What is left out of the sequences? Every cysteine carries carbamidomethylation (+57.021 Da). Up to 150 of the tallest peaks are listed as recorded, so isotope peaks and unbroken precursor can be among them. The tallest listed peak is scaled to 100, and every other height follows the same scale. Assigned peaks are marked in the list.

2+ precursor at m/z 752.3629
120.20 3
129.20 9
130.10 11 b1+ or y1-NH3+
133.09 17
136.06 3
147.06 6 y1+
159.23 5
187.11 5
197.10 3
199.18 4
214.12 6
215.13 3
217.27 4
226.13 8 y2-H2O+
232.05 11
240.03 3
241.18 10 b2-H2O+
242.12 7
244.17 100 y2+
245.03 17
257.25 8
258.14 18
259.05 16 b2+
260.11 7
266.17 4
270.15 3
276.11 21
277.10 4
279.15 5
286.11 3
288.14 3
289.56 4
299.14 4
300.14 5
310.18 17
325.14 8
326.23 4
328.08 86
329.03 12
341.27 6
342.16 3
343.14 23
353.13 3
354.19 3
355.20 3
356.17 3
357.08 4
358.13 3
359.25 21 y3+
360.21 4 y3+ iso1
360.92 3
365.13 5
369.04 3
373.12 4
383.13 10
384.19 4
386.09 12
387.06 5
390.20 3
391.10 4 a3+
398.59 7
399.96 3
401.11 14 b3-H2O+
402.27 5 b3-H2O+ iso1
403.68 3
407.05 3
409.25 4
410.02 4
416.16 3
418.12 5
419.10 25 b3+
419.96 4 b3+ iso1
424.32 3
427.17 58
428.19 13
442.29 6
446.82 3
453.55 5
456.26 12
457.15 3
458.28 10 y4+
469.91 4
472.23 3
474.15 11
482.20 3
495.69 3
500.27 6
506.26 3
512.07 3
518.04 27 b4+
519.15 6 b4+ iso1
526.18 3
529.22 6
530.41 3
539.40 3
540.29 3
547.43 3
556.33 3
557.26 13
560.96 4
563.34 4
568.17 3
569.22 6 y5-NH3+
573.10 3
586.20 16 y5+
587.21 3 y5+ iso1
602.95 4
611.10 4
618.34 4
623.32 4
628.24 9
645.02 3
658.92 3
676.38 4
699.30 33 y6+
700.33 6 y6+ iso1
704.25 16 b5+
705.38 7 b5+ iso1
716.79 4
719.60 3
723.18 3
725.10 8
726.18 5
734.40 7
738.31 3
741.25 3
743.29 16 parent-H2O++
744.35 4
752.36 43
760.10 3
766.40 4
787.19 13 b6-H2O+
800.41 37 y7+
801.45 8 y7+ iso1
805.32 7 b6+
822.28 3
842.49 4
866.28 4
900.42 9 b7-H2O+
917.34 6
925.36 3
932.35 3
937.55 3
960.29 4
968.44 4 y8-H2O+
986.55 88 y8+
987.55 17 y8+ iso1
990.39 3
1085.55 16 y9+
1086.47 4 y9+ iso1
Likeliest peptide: [Formyl]-TECVWTLQVDPK (prob. 0.80) or T[Formyl]ECVWTLQVDPK (prob. 0.10)
Positional isomers that this scan does not fully resolve.

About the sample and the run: Organism: Sus scrofa domesticus. Experimental condition: strain: Duroc; material: seminal plasma extracellular vesicles; method: nano-LC C18, Orbitrap Fusion Lumos, positive mode, data-dependent acquisition. Protease used: trypsin. Peptides were fragmented with HCD. Expect fragment mass errors of up to 0.5 m/z.